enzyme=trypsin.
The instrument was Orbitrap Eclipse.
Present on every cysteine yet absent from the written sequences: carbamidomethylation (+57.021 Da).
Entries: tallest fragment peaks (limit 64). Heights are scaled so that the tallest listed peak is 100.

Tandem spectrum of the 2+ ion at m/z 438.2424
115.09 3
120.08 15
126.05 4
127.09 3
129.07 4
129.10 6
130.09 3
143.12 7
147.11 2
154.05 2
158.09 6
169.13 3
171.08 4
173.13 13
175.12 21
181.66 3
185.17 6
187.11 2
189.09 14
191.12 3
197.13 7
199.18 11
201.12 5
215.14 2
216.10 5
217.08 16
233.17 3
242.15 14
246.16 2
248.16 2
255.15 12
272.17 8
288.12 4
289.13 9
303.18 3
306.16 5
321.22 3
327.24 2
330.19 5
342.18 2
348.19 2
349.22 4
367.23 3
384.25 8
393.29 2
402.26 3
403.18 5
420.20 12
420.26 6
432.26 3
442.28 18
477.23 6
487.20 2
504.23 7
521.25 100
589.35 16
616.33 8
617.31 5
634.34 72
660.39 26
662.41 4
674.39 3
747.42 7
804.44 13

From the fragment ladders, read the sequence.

The precursor's neutral mass is 874.470 Da, given m/z 438.2424 and charge 2+.

For the y series, read from the C-terminus and start from water plus a proton (19.018):
y1 175.12: +156.10 = R
y2 306.16: +131.04 = M
y3 420.20: +114.04 = N
y4 521.25: +101.05 = T
y5 634.34: +113.09 = L/I
y6 747.42: +113.08 = L/I
y7 804.44: +57.02 = G
Step from the last y ion to MH+: 71.04 = A

Here is the b series, read from the N-terminus and starting from a proton (1.007):
b 129.07: +128.06 = possibly Q, or A + G (order not shown)
b 242.15: +113.08 = L/I

The peptide in the match is AGLITNMR, at 874.469 Da by calculation. Caveat: nothing in these steps tells L from I.

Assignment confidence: 99%
Annotated peaks: 175.12 y(1), 306.16 y(2), 420.20 y(3), 521.25 y(4), 634.34 y(5), 747.42 y(6), 804.44 y(7), 129.07 b(2), 242.15 b(3), 158.09 y(1)-NH3, 289.13 y(2)-NH3, 403.18 y(3)-NH3, 504.23 y(4)-NH3, 617.31 y(5)-NH3, 197.13 int IT-H2O, 215.14 int IT, 216.10 int TN